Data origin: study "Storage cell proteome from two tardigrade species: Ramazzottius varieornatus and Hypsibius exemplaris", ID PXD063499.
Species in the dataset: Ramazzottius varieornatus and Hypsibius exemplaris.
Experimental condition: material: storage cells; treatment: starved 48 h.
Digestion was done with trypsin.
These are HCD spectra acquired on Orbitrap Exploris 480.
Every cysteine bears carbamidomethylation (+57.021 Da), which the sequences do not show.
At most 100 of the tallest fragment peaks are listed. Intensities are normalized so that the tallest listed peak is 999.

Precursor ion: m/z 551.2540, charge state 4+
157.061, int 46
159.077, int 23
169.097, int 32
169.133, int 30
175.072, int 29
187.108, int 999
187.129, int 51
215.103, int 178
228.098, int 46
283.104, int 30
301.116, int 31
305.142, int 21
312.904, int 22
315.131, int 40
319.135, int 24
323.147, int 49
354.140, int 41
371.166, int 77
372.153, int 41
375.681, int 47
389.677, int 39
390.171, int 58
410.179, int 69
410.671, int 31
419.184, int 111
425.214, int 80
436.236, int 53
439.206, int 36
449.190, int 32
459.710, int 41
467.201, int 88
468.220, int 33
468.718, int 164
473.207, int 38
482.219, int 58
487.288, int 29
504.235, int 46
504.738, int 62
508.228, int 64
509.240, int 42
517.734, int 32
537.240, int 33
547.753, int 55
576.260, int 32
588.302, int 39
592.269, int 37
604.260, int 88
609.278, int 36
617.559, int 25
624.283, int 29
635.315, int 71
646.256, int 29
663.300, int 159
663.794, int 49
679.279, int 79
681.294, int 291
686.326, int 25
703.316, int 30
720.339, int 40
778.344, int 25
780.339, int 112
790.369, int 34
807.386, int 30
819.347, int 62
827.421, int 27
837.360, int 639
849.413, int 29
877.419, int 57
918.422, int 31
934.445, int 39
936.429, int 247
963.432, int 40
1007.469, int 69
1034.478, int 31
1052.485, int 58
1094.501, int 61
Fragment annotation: 371.166 = y4, 508.228 = y5 +H, 609.278 = y6 +T, 305.142 = y6^2, 780.339 = y8 +GN, 837.360 = y9 +G, 419.184 = y9^2, 936.429 = y10 +V, 468.718 = y10^2, 1007.469 = y11 +A, 504.235 = y11^2, 1094.501 = y12 +S, 547.753 = y12^2, 663.300 = y15^2 +GSS, 215.103 = b2 +DV, 537.240 = b5 +ANH, 624.283 = b6 +S, 681.294 = b7 +G, 778.344 = b8 +P, 389.677 = b8^2, 877.419 = b9 +V, 439.206 = b9^2, 934.445 = b10 +G, 159.077 = y2-H2O, 819.347 = y9-H2O, 410.179 = y9-H2O^2, 410.671 = y9-NH3^2, 918.422 = y10-H2O, 459.710 = y10-H2O^2, 703.316 = b16-NH3^2, 187.108 = a2, 157.061 = SS-H2O internal, 175.072 = SS internal, 323.147 = ANH internal
Putative IDs:
- DVANHSGPVGSSSAVGGNTHHGSA, 99%
Chemical formula: C88H136N32O35; Calculated monoisotopic mass: 2200.9846 Da; Precursor error: +1.0 ppm; Share of listed intensity explained: 69%; Bonds covered: 15 of 23; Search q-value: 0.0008; Source protein: Uncharacterized protein (RvY_00942-1, A0A1D1UEJ7); Residues: 206-229; Organism: Ramazzottius varieornatus; Observed mass: 2200.987 Da; Specificity: one end was not made by the enzyme; Residues the ladder does not order: D1-V2, A3-H5, G17-N18, H21-A24